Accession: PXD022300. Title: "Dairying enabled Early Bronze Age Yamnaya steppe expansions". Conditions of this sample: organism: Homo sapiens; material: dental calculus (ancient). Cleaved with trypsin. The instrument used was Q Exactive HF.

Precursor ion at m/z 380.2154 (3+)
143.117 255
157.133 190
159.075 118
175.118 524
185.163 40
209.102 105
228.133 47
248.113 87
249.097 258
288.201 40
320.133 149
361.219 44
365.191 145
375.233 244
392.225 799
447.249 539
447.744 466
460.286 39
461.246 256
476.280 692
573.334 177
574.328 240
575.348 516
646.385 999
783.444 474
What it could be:
#1 GAVQHAVTSLR, 0.99
Modified residues: none | Chemical formula: C48H83N17O15 | Monoisotopic mass: 1137.6255 Da | Precursor error: -1.0 ppm | Cleavages seen: 8 of 10
Marked peaks: 646.385 y6+ | 392.225 y7++ | 476.280 y4+ | 447.249 y8-H2O++ | 175.118 y1+ | 575.348 y5+ | 783.444 y7+ | 447.744 y8-NH3++ | 375.233 y3+ | 365.191 internal VQH | 209.102 internal HA | 228.133 b3+ | 288.201 y2+